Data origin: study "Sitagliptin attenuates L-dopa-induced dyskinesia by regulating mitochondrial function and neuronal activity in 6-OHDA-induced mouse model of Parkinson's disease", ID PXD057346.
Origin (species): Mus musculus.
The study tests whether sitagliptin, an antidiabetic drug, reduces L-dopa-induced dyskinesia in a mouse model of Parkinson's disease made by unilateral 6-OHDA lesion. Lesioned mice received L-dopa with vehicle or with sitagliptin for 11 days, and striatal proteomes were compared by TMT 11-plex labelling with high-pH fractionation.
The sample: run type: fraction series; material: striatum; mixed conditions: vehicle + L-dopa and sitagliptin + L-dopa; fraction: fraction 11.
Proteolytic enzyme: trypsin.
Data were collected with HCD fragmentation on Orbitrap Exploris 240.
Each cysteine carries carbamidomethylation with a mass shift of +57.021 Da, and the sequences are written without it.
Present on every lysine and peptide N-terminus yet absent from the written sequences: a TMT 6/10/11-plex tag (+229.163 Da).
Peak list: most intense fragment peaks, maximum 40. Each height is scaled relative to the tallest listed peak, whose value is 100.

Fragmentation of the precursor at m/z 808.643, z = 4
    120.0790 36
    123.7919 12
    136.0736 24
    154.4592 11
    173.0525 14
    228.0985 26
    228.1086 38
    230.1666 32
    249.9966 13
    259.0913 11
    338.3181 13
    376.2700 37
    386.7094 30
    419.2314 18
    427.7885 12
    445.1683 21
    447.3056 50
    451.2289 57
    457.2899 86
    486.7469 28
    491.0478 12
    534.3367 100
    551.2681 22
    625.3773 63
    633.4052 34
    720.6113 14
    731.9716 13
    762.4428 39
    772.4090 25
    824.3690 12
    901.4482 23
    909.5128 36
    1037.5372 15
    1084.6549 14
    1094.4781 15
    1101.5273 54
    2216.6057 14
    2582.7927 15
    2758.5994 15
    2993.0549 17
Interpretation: QVPAM[Oxidation]EAELLVSGDENCAYFEVSAK (90%)
Modifications: oxidation on M5 | Molecular formula: C135[13C]8H225N31[15N]2O47S2 | Monoisotopic mass: 3230.5881 Da | Intensity explained: 61% | Bonds covered: 11 of 24 | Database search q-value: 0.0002 | Protein match: GTP-binding protein Rhes (Rasd2, P63032) | Organism: Mus musculus | Measured neutral mass: 3230.543 Da | Order not fixed by the main ion series: Q1-V2, P3-A4, A7-E8, L9-Y19
Interpreted peaks:
* 534.3367 = y3
* 457.2899 = b2
* 625.3773 = b4
* 1101.5273 = b8
* 447.3056 = y2
* 762.4428 = y5
* 376.2700 = y1
* 909.5128 = y6
* 120.0790 = F immonium
* 633.4052 = y4
* 230.1666 = whole tag
* 772.4090 = b5
* 136.0736 = Y immonium
* 901.4482 = b6
* 445.1683 = PAM[Oxidation]E internal
* 1037.5372 = b8-CH4SO
* 173.0525 = GD internal